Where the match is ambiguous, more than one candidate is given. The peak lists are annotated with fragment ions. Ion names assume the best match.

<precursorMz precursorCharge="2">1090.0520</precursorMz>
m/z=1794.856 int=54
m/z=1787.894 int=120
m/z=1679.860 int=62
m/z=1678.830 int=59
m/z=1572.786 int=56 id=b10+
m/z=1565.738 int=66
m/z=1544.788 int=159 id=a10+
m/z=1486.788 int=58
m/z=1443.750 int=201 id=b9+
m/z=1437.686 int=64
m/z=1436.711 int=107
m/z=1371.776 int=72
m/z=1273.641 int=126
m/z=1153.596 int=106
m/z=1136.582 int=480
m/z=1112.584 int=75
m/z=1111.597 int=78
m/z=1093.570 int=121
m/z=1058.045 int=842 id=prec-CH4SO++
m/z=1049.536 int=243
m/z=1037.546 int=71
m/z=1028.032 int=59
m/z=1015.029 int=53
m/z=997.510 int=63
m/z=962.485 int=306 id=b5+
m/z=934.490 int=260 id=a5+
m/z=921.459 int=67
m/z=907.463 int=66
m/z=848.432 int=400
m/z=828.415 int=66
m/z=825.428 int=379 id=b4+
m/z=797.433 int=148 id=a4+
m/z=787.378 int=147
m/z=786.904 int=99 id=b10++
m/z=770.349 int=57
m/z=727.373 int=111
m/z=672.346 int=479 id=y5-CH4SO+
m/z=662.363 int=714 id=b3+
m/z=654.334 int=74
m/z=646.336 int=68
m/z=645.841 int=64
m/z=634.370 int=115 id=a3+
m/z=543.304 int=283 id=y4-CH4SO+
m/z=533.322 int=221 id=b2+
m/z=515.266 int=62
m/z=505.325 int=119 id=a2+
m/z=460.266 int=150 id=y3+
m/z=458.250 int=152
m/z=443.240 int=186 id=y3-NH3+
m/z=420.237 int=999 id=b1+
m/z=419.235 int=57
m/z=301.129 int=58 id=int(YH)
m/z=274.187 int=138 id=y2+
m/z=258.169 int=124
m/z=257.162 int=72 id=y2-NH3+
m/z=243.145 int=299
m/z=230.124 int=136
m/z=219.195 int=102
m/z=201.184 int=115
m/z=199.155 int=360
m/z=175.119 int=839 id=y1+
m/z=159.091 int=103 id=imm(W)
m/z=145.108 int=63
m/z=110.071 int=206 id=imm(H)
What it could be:
* (+304.21)-DLEYHPLRDEM(+15.99)WVR (secure)
Elemental formula: C90[13C]7H147N26[15N]O28S
Precursor error: +2.7 ppm
Matched intensity: 60%
Cleavages seen: 10 of 13
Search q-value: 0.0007
Taxon: Phaeodactylum tricornutum
Observed mass: 2178.089 Da
Order not shown by the fragments: P6-D9

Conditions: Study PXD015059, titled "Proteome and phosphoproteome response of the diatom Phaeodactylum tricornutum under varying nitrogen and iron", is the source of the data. organism=Phaeodactylum tricornutum. Conditions of this sample: material: cells. The peptides come from proteins digested with trypsin. Data acquired on LTQ Orbitrap Velos.